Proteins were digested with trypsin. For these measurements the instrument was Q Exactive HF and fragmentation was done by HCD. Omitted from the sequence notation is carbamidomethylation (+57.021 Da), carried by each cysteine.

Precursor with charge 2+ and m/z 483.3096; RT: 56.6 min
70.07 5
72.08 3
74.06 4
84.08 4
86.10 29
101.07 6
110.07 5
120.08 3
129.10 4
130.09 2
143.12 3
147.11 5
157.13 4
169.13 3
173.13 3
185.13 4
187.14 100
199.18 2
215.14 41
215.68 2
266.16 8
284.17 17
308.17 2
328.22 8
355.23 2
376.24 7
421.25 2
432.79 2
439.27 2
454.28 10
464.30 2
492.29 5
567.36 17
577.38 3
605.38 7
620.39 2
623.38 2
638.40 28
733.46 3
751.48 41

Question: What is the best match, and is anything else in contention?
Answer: TLLALGLHK [99%]

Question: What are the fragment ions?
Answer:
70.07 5 unassigned
72.08 3 unassigned
74.06 4 a1
84.08 4 imm K-NH3
86.10 29 imm L/I
101.07 6 unassigned
110.07 5 imm H
120.08 3 unassigned
129.10 4 y1-H2O
130.09 2 y1-NH3
143.12 3 unassigned
147.11 5 y1
157.13 4 internal LA-CO
169.13 3 unassigned
173.13 3 unassigned
185.13 4 internal LA
187.14 100 a2
199.18 2 unassigned
215.14 41 b2
215.68 2 unassigned
266.16 8 y2-H2O
284.17 17 y2
308.17 2 internal GLH
328.22 8 b3
355.23 2 internal LALG
376.24 7 y7^2+
421.25 2 internal LGLH
432.79 2 y8^2+
439.27 2 unassigned
454.28 10 y4
464.30 2 unassigned
492.29 5 unassigned
567.36 17 y5
577.38 3 unassigned
605.38 7 unassigned
620.39 2 unassigned
623.38 2 unassigned
638.40 28 y6
733.46 3 unassigned
751.48 41 y7

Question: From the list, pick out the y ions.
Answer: y1, y2, y4, y5, y6, y7 and y8.

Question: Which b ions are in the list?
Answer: b2 and b3.